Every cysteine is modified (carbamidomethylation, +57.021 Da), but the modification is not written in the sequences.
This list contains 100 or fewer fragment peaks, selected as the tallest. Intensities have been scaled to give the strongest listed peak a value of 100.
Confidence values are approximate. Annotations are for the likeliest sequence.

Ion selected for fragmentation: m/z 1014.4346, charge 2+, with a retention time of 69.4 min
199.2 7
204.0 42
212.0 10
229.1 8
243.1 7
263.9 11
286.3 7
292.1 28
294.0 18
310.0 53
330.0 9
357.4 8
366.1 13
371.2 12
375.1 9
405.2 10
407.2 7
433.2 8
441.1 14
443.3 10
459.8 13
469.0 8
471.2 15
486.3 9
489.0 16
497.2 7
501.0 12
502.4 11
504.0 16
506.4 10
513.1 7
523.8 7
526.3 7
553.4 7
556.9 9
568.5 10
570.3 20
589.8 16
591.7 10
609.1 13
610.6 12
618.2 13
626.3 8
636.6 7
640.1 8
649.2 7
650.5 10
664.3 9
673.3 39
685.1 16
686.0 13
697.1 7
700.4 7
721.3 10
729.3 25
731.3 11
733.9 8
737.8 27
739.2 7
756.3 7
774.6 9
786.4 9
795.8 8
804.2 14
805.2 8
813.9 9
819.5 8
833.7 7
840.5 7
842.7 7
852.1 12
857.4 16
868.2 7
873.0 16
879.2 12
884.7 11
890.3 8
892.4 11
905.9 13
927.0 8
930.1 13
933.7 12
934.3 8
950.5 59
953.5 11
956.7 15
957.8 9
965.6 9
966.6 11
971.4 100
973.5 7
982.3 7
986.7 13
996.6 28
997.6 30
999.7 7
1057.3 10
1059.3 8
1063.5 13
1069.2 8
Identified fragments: 310.0 -> y2, 441.1 -> y3, 1057.3 -> y8, 471.2 -> b4, 570.3 -> b5, 756.3 -> b7, 857.4 -> b8, 971.4 -> b9, 673.3 -> b12^2, 553.4 -> b5-NH3, 739.2 -> b7-NH3, 840.5 -> b8-NH3
Putative peptide: RAQDVDATNPNYEIMCM
Confidence: near certain
Other possibilities: none close
Molecular formula: C82H130N24O30S3 | Mass error: -0.0 ppm | Bonds covered: 8 of 16 | Specificity: one end was not made by the enzyme

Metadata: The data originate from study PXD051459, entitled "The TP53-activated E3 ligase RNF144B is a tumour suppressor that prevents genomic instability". Taxonomy: Mus musculus. Recorded for this sample: material: oncogene-expressing (E1A, HRas G12V) mouse embryonic fibroblasts; genotype: Rnf144b knockdown (shRNA); medium: DMEM with 10% FBS. Peptides were generated by digestion with trypsin. Instrument used: Orbitrap Eclipse. Fragmentation used: HCD. Fragment m/z values are accurate only to about 0.5.